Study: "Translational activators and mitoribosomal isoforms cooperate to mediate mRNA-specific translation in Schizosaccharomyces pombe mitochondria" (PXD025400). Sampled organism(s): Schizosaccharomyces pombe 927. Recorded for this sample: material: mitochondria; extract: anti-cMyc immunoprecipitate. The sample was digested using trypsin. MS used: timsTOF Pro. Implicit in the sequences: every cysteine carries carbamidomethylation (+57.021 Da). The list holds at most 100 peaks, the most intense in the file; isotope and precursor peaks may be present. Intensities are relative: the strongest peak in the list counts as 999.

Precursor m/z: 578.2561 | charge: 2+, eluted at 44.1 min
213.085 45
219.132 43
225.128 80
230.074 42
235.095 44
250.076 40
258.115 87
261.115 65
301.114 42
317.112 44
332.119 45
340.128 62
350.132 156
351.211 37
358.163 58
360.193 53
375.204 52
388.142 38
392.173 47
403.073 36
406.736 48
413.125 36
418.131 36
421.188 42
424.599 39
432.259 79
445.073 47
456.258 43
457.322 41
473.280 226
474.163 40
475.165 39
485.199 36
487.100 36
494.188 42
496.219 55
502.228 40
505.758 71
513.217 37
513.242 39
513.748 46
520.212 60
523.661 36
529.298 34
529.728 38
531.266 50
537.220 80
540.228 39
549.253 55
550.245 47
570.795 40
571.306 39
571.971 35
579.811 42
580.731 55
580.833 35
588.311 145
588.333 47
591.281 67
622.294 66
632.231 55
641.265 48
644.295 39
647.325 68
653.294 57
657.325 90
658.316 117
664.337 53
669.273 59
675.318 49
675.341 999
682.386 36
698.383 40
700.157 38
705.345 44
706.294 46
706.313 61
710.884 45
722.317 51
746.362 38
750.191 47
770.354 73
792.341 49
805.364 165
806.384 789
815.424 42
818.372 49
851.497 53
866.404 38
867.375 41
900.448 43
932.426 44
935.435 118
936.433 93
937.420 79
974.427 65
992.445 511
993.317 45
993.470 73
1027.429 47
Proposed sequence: YGEMSDNALR (prob. 0.99)
PTMs: none
Elemental formula: C47H74N14O18S
Monoisotopic mass: 1154.5026 Da
Precursor mass error: -4.3 ppm
Intensity explained: 45%
Bond coverage: 6 of 9
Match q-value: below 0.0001
Residues whose order the peaks leave open: N7-R10
Fragment matches: [(301.114, "internal DNA"), (317.112, "internal SDN"), (332.119, "b3-H2O"), (350.132, "b3"), (456.258, "y4-NH3"), (473.280, "y4"), (588.311, "y5"), (657.325, "y6-H2O"), (658.316, "y6-NH3"), (675.341, "y6"), (806.384, "y7"), (935.435, "y8"), (936.433, "y8 iso1"), (974.427, "y9-H2O"), (992.445, "y9")]